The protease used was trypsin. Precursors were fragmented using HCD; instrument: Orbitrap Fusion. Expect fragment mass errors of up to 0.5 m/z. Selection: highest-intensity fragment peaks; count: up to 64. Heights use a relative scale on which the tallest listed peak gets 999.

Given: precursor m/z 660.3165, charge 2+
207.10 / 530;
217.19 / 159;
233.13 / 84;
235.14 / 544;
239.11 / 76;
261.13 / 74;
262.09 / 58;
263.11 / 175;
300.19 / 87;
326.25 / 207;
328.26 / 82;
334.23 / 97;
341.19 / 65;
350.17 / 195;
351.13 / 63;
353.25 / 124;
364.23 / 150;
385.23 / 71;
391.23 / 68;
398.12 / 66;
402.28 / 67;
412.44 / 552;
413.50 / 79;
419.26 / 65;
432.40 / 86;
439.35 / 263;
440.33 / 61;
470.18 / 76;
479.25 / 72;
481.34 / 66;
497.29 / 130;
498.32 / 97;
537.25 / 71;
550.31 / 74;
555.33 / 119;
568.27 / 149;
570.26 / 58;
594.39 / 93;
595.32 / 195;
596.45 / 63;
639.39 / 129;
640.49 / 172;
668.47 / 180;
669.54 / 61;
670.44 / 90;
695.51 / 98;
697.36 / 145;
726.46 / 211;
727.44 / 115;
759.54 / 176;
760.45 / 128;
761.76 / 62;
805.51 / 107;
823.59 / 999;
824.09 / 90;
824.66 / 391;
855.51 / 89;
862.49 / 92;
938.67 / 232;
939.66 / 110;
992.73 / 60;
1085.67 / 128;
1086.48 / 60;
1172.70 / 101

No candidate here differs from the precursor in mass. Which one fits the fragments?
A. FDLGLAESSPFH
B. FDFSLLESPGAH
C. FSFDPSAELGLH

Choose C, FSFDPSAELGLH. How many b and y ions match? 2 for A, 6 for B and 14 for C.

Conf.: 0.99
Peak labels: a2 = 207.10 | b2-H2O = 217.19 | b2 = 235.14 | y3 = 326.25 | b3-H2O = 364.23 | y8^2 = 412.44 | y4 = 439.35 | y4 M+1 = 440.33 | b4-H2O = 479.25 | b4 = 497.29 | y5-H2O = 550.31 | y5 = 568.27 | b5 = 594.39 | y6 = 639.39 | y7 = 726.46 | y7 M+1 = 727.44 | y8-H2O = 805.51 | y8 = 823.59 | y9 = 938.67 | y9 M+1 = 939.66 | y10 = 1085.67 | y10 M+1 = 1086.48 | y11 = 1172.70